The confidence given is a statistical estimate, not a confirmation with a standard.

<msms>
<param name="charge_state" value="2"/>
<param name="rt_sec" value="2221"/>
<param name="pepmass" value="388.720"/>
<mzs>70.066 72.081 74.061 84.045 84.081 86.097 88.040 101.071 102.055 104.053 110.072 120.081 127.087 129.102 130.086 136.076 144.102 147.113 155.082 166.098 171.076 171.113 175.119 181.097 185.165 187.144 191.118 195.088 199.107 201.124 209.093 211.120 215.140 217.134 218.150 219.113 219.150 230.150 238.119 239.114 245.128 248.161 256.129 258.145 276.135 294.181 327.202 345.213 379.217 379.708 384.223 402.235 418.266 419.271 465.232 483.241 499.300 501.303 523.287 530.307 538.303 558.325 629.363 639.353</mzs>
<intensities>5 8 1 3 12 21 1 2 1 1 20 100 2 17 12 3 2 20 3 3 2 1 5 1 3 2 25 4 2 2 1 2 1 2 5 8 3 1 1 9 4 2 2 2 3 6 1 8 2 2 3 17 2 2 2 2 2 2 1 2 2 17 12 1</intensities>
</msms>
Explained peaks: 147.113 = y1 +K | 248.161 = y2 +T | 345.213 = y3 +P | 402.235 = y4 +G | 501.303 = y5 +V | 558.325 = y6 +G | 629.363 = y7 +A | 219.113 = b2 +FA | 276.135 = b3 +G | 129.102 = y1-H2O | 130.086 = y1-NH3 | 230.150 = y2-H2O | 327.202 = y3-H2O | 384.223 = y4-H2O | 191.118 = a2 | 127.087 = internal-GP-CO | 155.082 = internal-GP | 171.113 = internal-PT-CO | 181.097 = internal-PT-H2O | 199.107 = internal-PT | 238.119 = internal-GPT-H2O | 256.129 = internal-GPT | 70.066 = P immonium | 72.081 = V immonium | 74.061 = T immonium | 84.081 = K-NH3 immonium | 120.081 = F immonium
Candidates, best first:
1. FAGVGPTK, probability 99%
Modified residues: none
Chemical formula: C36H57N9O10
Matched intensity: 69%
Bond coverage: 7 of 7
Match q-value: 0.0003
Source protein: Amine oxidase (C34H4.1, O45144)
Precursor neutral mass: 775.425 Da

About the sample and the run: Species in the dataset: Caenorhabditis elegans and Homo sapiens. Digestion enzyme: trypsin. Spectra from Q Exactive HF, fragmentation method HCD.